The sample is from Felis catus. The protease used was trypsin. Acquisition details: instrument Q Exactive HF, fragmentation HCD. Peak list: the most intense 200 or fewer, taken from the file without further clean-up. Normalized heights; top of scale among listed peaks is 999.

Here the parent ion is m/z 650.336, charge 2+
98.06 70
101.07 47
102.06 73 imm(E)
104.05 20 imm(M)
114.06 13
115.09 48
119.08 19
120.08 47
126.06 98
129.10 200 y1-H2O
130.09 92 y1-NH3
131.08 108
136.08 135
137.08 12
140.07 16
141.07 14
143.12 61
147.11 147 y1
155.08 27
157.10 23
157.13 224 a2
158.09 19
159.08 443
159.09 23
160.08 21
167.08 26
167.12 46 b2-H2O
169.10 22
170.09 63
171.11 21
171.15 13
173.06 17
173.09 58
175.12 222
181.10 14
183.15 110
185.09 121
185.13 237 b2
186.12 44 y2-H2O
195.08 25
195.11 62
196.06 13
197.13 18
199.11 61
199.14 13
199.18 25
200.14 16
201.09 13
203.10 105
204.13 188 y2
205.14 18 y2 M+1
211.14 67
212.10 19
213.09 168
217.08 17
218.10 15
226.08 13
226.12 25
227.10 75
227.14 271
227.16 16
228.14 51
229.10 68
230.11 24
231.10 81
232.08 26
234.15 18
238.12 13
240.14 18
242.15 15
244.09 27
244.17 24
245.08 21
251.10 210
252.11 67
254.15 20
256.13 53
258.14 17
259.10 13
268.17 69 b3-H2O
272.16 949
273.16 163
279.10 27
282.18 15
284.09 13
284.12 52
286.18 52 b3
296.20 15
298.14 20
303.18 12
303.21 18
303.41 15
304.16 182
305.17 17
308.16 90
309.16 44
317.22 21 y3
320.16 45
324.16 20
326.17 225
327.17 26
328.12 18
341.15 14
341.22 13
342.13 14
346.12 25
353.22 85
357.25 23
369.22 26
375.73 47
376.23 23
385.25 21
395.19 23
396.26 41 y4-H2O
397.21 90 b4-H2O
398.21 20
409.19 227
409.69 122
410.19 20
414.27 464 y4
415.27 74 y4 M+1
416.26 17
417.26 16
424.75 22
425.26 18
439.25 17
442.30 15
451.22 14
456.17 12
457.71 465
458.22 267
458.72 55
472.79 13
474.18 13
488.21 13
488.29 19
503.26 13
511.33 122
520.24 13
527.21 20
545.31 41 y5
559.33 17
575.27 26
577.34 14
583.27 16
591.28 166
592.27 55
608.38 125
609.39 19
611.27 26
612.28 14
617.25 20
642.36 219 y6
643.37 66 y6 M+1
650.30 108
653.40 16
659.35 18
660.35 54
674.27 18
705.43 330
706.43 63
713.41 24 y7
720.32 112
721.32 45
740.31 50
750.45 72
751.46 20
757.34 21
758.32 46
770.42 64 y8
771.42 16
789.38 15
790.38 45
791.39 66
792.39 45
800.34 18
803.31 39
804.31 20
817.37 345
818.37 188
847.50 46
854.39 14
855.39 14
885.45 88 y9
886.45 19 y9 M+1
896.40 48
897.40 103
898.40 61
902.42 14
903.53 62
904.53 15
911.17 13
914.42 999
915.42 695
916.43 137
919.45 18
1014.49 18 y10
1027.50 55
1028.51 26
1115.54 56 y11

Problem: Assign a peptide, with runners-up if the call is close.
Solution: IATEN(+0.98)GAPMPLGK [confident, 99%]

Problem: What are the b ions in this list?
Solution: b2 and b3.

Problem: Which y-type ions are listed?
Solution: y1, y2, y3, y4, y5, y6, y7, y8, y9, y10 and y11.

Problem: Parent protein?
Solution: Synaptic vesicle 2-related protein (SVOP, A0ABI8AD75), residues 281 to 293.

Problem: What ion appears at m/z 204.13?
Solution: m/z 204.13 = y2; the last 2 residues (GK), charge 1+.